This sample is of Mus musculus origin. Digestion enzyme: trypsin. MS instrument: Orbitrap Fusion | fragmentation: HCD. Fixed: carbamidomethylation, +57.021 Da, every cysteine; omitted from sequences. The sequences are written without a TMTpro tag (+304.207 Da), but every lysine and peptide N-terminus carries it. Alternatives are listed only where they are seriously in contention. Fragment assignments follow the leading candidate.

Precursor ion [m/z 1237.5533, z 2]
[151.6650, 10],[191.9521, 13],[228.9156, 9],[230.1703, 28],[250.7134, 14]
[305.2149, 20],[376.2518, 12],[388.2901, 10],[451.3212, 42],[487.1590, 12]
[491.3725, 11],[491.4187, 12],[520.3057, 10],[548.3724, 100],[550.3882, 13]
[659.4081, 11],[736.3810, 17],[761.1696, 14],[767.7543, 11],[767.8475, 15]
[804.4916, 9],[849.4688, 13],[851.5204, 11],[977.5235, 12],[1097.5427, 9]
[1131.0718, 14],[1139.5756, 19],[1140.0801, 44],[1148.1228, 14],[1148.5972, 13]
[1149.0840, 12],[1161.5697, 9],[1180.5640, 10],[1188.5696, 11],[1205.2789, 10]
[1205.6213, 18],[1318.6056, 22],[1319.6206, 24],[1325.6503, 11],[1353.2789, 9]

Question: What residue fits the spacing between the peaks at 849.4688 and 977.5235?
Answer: A residue mass of 128.0586, that of glutamine (Q), matches the observed gap of 128.0547.

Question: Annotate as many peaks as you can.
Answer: 305.21 (cleaved tag) | 451.32 (y1+) | 520.31 (b2+) | 548.37 (y2+) | 659.41 (y3-NH3+) | 736.38 (b4+) | 804.49 (y5+) | 849.47 (b5+) | 977.52 (b6+) | 1161.57 (b8-H3PO4+) | 1188.57 (prec-H3PO4++)

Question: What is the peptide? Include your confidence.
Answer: SQSELQS(+79.97)DDS(+79.97)EGAQPK
Confidence: 99%
Alternatives: none